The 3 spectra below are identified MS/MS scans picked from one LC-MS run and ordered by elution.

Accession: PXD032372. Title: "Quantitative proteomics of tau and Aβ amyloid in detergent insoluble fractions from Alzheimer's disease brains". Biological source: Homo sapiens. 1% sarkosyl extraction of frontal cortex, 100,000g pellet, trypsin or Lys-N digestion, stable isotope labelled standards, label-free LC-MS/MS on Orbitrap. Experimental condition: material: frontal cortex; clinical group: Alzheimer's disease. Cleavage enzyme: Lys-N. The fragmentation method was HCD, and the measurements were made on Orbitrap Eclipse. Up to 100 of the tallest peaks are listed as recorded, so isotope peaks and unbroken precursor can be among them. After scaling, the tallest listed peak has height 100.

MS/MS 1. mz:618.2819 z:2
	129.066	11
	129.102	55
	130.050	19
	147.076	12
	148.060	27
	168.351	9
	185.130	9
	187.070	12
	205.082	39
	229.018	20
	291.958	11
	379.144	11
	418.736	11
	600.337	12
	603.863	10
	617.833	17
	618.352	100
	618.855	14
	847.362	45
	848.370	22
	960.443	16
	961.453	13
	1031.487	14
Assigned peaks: 148.060: y1, 205.082: y2, 847.362: b8, 960.443: b9, 1031.487: b10, 130.050: y1-H2O, 187.070: y2-H2O, 129.066: internal AG, 185.130: internal IA, 848.370: b8 13C, 961.453: b9 13C
Interpretation: KAAMDNSEIAGE - 0.90
Share of listed intensity explained: 45%
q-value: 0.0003
Order not fixed by the main ion series: K1-E8

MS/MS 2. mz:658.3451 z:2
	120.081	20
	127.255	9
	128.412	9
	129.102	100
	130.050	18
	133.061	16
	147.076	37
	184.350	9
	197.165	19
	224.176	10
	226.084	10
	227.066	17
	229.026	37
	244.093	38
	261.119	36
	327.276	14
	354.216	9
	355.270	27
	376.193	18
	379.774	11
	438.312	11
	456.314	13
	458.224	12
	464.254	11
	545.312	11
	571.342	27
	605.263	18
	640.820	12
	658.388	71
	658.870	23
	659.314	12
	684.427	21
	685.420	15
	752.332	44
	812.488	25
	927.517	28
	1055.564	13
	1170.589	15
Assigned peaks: 147.076: y1, 261.119: y2, 355.270: b3, 456.314: b4, 571.342: b5, 684.427: b6, 812.488: b7, 927.517: b8, 464.254: b8^2, 1055.564: b9, 130.050: y1-NH3, 244.093: y2-NH3, 224.176: b2-H2O, 438.312: b4-H2O, 327.276: a3, 458.224: internal TDLQ
Interpretation: KLITDLQDQNQ - 0.99
Share of listed intensity explained: 40%
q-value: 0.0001
Order not fixed by the main ion series: K1-I3

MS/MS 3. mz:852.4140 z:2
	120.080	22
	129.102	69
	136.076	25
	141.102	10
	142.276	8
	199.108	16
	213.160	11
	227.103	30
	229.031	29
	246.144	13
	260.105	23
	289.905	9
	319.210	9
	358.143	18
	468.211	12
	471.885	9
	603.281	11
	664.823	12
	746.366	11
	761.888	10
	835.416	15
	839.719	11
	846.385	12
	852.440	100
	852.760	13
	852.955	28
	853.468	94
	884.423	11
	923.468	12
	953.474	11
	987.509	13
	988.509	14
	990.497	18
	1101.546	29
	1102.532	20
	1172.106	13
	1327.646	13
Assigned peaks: 246.144: y2, 603.281: y5, 260.105: b2, 987.509: b8, 1101.546: b9, 1327.646: b11, 988.509: b8 13C
Interpretation: MQLKPM(ox)EINPEMLN - 0.90
Share of listed intensity explained: 15%
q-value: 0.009
Order not fixed by the main ion series: M1-Q2, L3-I8, P10-E11, L13-N14